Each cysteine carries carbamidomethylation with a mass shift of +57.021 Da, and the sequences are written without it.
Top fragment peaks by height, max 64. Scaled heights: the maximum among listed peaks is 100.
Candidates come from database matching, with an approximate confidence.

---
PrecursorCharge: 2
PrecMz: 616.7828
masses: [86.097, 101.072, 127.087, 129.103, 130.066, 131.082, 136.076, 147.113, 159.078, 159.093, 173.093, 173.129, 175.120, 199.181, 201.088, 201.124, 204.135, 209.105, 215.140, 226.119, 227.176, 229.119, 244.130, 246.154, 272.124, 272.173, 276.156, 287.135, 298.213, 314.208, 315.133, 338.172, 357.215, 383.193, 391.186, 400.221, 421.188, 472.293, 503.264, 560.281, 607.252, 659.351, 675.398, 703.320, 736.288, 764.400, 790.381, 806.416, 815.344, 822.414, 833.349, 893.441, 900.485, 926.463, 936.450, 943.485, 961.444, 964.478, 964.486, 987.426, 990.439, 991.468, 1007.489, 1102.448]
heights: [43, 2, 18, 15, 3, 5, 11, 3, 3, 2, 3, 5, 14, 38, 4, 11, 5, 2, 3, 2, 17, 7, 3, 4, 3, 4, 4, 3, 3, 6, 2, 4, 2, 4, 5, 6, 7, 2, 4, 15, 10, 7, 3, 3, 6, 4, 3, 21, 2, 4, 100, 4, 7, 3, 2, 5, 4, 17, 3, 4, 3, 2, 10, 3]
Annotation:
y1: 175.120
y3: 421.188
y5: 607.252
y7: 833.349
b2: 229.119
b3: 400.221
y7-18: 815.344
y8-17: 987.426
y9-17: 1102.448
b3-17: 383.193
a2: 201.124
internal-EA-28: 173.093
internal-EA: 201.088
internal-DK[+43.0058]: 287.135
immonium L/I: 86.097
Possible identities:
  IDK[+43.0058]PEADMDR: 0.85
Mass error: +0.6 ppm | Matched intensity: 42% | Bond coverage: 5 of 9 | Source protein: Translation initiation factor IF-2 (infB, Q9ZF25) | Residues: 507-516 | Organism: Enterobacter cloacae

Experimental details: Organism: Enterobacter cloacae. Sample details: strain: ATCC 23355; material: cell lysate; extract: streptavidin enrichment of click-labelled proteins. Digestion was done with trypsin. Spectra from Q Exactive Plus. Note that fragments of known charge are reported as if singly charged.